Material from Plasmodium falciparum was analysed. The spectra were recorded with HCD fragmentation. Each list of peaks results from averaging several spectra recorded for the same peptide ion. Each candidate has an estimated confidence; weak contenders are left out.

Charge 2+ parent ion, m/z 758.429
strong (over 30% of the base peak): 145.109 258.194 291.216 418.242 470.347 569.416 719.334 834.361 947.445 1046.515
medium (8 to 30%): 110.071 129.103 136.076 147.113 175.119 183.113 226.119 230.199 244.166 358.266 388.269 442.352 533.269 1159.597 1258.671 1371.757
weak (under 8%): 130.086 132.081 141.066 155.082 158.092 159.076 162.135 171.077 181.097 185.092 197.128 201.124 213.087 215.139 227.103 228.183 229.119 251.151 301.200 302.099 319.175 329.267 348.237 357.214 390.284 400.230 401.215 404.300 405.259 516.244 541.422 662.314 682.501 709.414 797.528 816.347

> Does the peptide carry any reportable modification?
Affirmative: an iTRAQ 4-plex tag on the N-terminus.

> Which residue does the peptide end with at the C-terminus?
That is arginine (R).

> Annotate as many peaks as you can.
- 175.119: y1 +R
- 319.175: y3 +GS
- 418.242: y4 +V
- 533.269: y5 +D
- 662.314: y6 +E
- 719.334: y7 +G
- 834.361: y8 +D
- 947.445: y9 +L
- 1046.515: y10 +V
- 1159.597: y11 +L
- 1258.671: y12 +V
- 258.194: b1 +[iTRAQ4plex]-I
- 470.347: b3 +VL
- 569.416: b4 +V
- 682.501: b5 +L
- 797.528: b6 +D
- 158.092: y1-17
- 400.230: y4-18
- 401.215: y4-17
- 516.244: y5-17
- 816.347: y8-18
- 230.199: a1
- 329.267: a2
- 442.352: a3
- 541.422: a4
- 201.124: internal LD-28
- 229.119: internal LD
- 302.099: internal DGE
- 145.109: intact tag

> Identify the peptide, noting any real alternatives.
1. [iTRAQ4plex]-IVLVLDGEDVGSR | 0.99

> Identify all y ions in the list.
y1, y3, y4, y5, y6, y7, y8, y9, y10, y11 and y12.

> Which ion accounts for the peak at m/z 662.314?
What appears at m/z 662.314 is y6, namely the last 6 residues (EDVGSR), charge 1+.